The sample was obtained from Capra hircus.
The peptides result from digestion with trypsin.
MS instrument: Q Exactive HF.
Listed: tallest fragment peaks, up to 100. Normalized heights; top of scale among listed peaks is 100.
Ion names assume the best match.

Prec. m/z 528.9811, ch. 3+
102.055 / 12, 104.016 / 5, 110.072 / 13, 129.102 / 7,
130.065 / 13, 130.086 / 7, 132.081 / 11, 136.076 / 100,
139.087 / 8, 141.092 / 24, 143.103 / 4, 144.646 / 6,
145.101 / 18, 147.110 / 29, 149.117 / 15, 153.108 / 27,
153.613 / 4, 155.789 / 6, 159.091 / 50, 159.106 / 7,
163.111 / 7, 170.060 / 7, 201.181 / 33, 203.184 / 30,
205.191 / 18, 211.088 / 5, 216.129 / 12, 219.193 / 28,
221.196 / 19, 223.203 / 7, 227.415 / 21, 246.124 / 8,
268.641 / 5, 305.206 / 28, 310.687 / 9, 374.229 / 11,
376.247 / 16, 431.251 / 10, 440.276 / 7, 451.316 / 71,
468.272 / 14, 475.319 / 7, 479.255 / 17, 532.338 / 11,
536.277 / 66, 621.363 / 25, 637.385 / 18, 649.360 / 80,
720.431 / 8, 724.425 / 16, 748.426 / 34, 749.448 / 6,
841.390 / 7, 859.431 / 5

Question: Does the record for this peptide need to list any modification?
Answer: Yes, this peptide carries an iTRAQ 8-plex tag on the N-terminus, propionamide on C1 and an iTRAQ 8-plex tag on K8.

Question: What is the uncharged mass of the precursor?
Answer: It comes to 1583.921 Da, via (m/z − 1.00728) × 3.

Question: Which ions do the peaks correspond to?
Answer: 451.316 [y1]; 724.425 [y3]; 479.255 [b1]; 536.277 [b2]; 649.360 [b3]; 748.426 [b4]; 310.687 [y2-17(2+)]; 621.363 [a3]; 720.431 [a4]; 159.091 [imm(W)]

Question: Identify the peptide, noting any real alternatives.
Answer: [iTRAQ8plex]-C[Propionamide]GLVLSWK[iTRAQ8plex]
Probability: 90%

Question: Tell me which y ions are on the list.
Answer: y1 and y3.

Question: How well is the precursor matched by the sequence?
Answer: Calculated m/z: 528.9846; error: -6.6 ppm.

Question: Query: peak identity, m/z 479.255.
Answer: Assignment for m/z 479.255: b1, i.e. the first residue (C), charge 1+.

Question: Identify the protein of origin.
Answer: RRM domain-containing protein (A0A8C2R220), residues 110 to 117.